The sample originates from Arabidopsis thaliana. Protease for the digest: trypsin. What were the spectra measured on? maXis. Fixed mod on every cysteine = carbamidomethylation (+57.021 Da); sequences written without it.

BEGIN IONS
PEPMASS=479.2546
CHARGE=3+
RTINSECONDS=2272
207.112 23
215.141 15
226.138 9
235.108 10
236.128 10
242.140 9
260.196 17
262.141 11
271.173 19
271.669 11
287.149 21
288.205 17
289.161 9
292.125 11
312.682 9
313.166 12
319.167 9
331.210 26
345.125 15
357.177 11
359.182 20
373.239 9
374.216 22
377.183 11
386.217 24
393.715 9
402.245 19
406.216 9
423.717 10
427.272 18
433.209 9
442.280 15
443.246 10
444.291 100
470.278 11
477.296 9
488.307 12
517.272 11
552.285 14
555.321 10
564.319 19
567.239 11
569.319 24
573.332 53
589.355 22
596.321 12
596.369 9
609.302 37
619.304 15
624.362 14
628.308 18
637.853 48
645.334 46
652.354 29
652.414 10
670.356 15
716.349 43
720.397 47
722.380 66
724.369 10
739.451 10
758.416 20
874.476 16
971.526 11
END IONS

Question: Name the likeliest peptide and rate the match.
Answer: PFRPAM[Oxidation]FEGVLR [secure]

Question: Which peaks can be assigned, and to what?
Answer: 444.29 y_4, 573.33 y_5, 720.40 y_6, 716.35 b_6, 652.35 b_6-64, 569.32 b_5, 271.17 y_2-17, 564.32 y_10-64^2, 427.27 y_4-17, 288.21 y_2, 874.48 y_8-64, 552.29 b_5-17, 596.32 y_10^2, 971.53 y_9-64, 555.32 y_5-18, 433.21 int(FEGV), 373.24 a_3

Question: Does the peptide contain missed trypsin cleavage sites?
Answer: Zero.

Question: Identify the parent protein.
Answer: Ubiquitin carboxyl-terminal hydrolase 24 (UBP24, Q9FPS3), residues 271 to 282; the same sequence is also encoded elsewhere (other genes: 2).

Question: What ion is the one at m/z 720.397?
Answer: The ion at m/z 720.397 is y_6, corresponding to the last 6 residues (FEGVLR), charge 1+.

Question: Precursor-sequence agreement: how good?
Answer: Theory gives m/z 479.2553; the error is then -1.5 ppm.